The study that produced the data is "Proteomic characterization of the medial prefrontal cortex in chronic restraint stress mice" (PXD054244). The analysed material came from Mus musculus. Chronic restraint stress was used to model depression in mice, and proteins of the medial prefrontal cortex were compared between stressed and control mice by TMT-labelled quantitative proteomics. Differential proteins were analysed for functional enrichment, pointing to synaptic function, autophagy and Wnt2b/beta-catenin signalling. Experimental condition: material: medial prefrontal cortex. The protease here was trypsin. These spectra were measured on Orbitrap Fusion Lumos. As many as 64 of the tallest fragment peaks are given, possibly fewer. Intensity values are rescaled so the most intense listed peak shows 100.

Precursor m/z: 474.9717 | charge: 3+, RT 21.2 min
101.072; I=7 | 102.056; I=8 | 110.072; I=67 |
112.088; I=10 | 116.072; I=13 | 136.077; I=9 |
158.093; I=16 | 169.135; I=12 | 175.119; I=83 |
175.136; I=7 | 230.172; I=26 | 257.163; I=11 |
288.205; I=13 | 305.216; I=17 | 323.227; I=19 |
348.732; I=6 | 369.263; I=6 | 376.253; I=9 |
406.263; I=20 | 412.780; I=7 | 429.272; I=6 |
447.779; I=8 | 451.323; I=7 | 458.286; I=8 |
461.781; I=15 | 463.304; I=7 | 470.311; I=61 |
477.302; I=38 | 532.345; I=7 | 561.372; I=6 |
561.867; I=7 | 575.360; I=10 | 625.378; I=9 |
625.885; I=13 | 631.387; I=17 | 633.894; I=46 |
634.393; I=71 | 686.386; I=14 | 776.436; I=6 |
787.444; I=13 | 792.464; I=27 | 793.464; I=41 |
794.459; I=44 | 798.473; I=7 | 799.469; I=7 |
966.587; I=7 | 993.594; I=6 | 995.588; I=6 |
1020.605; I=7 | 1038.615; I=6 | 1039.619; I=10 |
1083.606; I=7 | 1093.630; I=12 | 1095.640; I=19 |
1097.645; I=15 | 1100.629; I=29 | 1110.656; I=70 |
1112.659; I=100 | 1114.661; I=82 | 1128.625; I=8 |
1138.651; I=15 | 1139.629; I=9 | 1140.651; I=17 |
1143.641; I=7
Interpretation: (tmtpro)-K(tmtpro)SEPVVR [95%]
Mods: a TMTpro tag on the N-terminus and a TMTpro tag on K1; Calculated mass: 1421.8851 Da; Matched intensity: 22%; From protein: Jouberin (Ahi1, Q8K3E5); Residues the ladder does not order: P4-V5
Labelled peaks: 102.056 = immonium E | 112.088 = immonium R-NH3 | 158.093 = y1-NH3 | 175.119 = y1 | 257.163 = y2-NH3 | 305.216 = intact tag | 369.263 = b1 2+ | 412.780 = b2 2+ | 470.311 = y4 | 477.302 = b3 2+ | 575.360 = b5 2+ | 686.386 = y6